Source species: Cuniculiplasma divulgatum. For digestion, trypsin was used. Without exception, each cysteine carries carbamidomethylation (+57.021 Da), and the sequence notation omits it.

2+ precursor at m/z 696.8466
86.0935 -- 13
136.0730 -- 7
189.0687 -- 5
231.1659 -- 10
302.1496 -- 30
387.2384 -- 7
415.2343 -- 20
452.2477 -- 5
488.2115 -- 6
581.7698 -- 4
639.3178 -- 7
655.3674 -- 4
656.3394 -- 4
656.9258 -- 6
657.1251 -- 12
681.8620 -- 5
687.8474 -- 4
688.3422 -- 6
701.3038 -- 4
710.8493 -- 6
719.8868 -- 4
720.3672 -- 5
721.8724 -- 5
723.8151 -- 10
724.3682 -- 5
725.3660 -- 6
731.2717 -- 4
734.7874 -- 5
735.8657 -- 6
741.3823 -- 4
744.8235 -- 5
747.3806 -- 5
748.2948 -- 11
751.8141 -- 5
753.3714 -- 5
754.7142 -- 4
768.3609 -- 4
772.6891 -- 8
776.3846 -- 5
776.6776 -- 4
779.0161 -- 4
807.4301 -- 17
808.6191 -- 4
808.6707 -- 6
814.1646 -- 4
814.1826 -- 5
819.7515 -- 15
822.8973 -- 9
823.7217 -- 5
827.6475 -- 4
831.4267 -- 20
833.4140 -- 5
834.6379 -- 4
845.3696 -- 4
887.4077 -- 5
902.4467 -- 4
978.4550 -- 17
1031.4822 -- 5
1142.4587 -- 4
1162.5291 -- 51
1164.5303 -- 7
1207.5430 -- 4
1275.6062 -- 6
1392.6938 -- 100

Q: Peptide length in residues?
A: Residues: 12.

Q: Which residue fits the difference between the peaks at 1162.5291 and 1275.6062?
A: A difference of 113.0771 is observed; it matches leucine or isoleucine (L/I), residue mass 113.0841.

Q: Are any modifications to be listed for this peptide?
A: No, none.

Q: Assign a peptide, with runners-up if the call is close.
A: MGLLPEFNMEIV (almost certain, 99%)

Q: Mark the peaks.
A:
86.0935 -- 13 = Imm-L/I
136.0730 -- 7 = ?
189.0687 -- 5 = b(2)
231.1659 -- 10 = y(2)
302.1496 -- 30 = b(3)
387.2384 -- 7 = a(4)
415.2343 -- 20 = b(4)
452.2477 -- 5 = ?
488.2115 -- 6 = internal PEFN
581.7698 -- 4 = ?
639.3178 -- 7 = ?
655.3674 -- 4 = ?
656.3394 -- 4 = ?
656.9258 -- 6 = ?
657.1251 -- 12 = ?
681.8620 -- 5 = ?
687.8474 -- 4 = parent-18^2
688.3422 -- 6 = parent-17^2
701.3038 -- 4 = ?
710.8493 -- 6 = ?
719.8868 -- 4 = ?
720.3672 -- 5 = ?
721.8724 -- 5 = ?
723.8151 -- 10 = ?
724.3682 -- 5 = ?
725.3660 -- 6 = ?
731.2717 -- 4 = ?
734.7874 -- 5 = ?
735.8657 -- 6 = ?
741.3823 -- 4 = ?
744.8235 -- 5 = ?
747.3806 -- 5 = ?
748.2948 -- 11 = internal PEFNME
751.8141 -- 5 = ?
753.3714 -- 5 = ?
754.7142 -- 4 = ?
768.3609 -- 4 = ?
772.6891 -- 8 = ?
776.3846 -- 5 = ?
776.6776 -- 4 = ?
779.0161 -- 4 = ?
807.4301 -- 17 = ?
808.6191 -- 4 = ?
808.6707 -- 6 = ?
814.1646 -- 4 = ?
814.1826 -- 5 = ?
819.7515 -- 15 = ?
822.8973 -- 9 = ?
823.7217 -- 5 = ?
827.6475 -- 4 = ?
831.4267 -- 20 = ?
833.4140 -- 5 = ?
834.6379 -- 4 = ?
845.3696 -- 4 = ?
887.4077 -- 5 = ?
902.4467 -- 4 = b(8)
978.4550 -- 17 = y(8)
1031.4822 -- 5 = ?
1142.4587 -- 4 = ?
1162.5291 -- 51 = b(10)
1164.5303 -- 7 = ?
1207.5430 -- 4 = ?
1275.6062 -- 6 = b(11)
1392.6938 -- 100 = ?

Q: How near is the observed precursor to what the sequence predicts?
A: Error in ppm: -3.0 (calculated m/z 696.8487).